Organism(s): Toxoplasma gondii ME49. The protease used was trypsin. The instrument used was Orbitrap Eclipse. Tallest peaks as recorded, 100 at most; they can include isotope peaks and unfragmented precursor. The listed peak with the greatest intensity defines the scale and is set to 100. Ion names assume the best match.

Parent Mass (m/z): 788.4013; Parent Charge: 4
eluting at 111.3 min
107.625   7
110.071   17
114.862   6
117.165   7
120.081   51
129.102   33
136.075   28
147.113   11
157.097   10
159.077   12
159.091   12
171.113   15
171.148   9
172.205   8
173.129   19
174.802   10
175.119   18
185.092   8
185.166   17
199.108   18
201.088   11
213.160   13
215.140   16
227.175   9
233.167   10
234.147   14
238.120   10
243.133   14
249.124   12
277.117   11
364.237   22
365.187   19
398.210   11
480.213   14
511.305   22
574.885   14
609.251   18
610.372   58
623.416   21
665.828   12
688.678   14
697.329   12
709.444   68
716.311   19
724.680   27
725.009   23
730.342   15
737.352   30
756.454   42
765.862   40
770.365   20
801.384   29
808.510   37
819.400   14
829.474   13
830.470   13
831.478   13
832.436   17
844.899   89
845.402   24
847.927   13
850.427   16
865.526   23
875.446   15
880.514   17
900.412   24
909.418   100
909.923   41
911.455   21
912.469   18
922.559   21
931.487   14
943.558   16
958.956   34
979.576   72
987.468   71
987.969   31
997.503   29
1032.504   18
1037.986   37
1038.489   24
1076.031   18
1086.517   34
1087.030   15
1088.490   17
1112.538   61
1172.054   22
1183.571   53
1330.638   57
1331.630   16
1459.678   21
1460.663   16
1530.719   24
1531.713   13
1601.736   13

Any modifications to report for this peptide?
None to report.

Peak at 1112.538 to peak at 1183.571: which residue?
The separation is 71.033, consistent with alanine (A) at residue mass 71.037.

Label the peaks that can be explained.
y16++ 909.418, y15++ 844.899, b10+ 979.576, y18++ 987.468, b6+ 709.444, y9+ 1112.538, b5+ 610.372, y11+ 1330.638, y10+ 1183.571, imm F 120.081, y16++ iso1 909.923, y13++ 765.862, b7+ 808.510, y19++ 1037.986, y17++ 958.956, y20++ 1086.517, y1-H2O+ 129.102, y18++ iso1 987.969, y6+ 737.352, y8+ 997.503, y14++ 801.384, y20+++ 724.680, y16-H2O++ 900.412, y13+ 1530.719, y19++ iso1 1038.489, y15++ iso1 845.402, b8+ 865.526, y20+++ iso1 725.009, b4+ 511.305, y23++ 1172.054, b3+ 364.237, y12+ 1459.678, b9+ 922.559, y3+ 365.187, internal PT 199.108, y5+ 609.251, imm H 110.071, y7-H2O+ 832.436, y11+ iso1 1331.630, y7+ 850.427, y12++ 730.342, internal PT-CO 171.113, y4+ 480.213, y2+ 234.147, y13+ iso1 1531.713, y14+ 1601.736, internal EF-CO 249.124, y11++ 665.828, internal TG 159.077, y1+ 147.113, internal EF 277.117, internal AE 201.088, internal VG 157.097, b2+ 227.175

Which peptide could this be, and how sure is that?
LLHFVVVGGGPTGVESAAEFADFIKEDMSK, secure, 99%

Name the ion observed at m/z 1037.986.
For m/z 1037.986, the assignment is y19++: the last 19 residues (TGVESAAEFADFIKEDMSK), charge 2+.

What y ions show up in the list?
y1, y2, y3, y4, y5, y6, y7, y8, y9, y10, y11, y12, y13, y14, y15, y16, y17, y18, y19, y20 and y23.

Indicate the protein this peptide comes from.
NADH:ubiquinone reductase (non-electrogenic) (TGME49_288830, S8EWS1), residues 311 to 340.

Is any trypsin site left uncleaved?
1 (after K25).